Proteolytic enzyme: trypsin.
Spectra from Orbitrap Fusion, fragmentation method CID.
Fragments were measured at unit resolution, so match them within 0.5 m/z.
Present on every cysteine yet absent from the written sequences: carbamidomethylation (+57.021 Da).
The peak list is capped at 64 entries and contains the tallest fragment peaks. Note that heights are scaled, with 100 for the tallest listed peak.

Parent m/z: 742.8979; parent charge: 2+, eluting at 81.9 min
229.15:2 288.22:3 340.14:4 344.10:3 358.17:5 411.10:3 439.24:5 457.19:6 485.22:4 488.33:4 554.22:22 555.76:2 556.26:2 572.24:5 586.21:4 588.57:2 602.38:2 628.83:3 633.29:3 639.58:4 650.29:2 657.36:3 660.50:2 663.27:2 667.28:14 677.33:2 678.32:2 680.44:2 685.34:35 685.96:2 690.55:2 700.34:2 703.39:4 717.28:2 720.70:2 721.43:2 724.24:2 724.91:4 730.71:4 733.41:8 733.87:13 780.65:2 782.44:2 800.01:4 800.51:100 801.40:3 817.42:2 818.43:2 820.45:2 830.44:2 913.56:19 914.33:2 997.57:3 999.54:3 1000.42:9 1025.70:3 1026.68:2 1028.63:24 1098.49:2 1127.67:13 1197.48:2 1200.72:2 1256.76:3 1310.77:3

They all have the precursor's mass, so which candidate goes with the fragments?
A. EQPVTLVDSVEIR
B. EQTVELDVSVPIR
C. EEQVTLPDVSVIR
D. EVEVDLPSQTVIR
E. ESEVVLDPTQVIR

EVEVDLPSQTVIR, labeled D. b and y ions matched: 6 for A, 6 for B, 7 for C, 20 for D and 6 for E.

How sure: firm
Interpreted peaks: 229.15 b2+, 288.22 y2+, 340.14 b3-H2O+, 358.17 b3+, 439.24 b4-H2O+, 488.33 y4+, 554.22 b5-H2O+, 572.24 b5+, 628.83 y11++, 657.36 a6+, 667.28 b6-H2O+, 685.34 b6+, 703.39 y6+, 733.87 prec-H2O++, 800.51 y7+, 801.40 y7+ M+1, 913.56 y8+, 997.57 b9+, 1028.63 y9+, 1127.67 y10+, 1256.76 y11+, 1310.77 b12+